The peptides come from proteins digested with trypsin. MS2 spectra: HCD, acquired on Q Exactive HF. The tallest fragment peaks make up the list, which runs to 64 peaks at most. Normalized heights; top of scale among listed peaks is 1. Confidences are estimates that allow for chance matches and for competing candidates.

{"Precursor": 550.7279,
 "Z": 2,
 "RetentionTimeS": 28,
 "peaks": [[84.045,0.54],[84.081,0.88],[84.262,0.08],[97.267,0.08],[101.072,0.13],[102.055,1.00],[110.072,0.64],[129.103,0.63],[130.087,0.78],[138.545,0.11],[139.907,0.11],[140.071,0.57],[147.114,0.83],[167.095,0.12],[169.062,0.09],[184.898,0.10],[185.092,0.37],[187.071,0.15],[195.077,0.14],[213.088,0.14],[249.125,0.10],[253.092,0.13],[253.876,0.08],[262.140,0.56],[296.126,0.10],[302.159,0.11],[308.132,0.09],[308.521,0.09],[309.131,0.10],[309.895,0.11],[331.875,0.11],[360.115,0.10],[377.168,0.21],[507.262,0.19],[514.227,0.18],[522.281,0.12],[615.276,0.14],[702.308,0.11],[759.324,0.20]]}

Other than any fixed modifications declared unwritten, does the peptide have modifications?
Yes. On the peptide: cyclisation to pyroglutamate on the N-terminus.

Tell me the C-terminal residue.
Lysine, i.e. K.

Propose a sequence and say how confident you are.
1. [Gln->pyro-Glu]-QTEGSTHDDK (0.99)

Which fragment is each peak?
84.045 -> a1, 84.081 -> imm K-NH3, 101.072 -> imm Q, 102.055 -> imm E, 110.072 -> imm H, 129.103 -> y1-H2O, 130.087 -> y1-NH3, 147.114 -> y1, 169.062 -> EG-H2O internal, 185.092 -> a2, 187.071 -> EG internal, 195.077 -> b2-H2O, 213.088 -> b2, 253.092 -> HD internal, 262.140 -> y2, 377.168 -> y3, 514.227 -> y4, 615.276 -> y5, 702.308 -> y6, 759.324 -> y7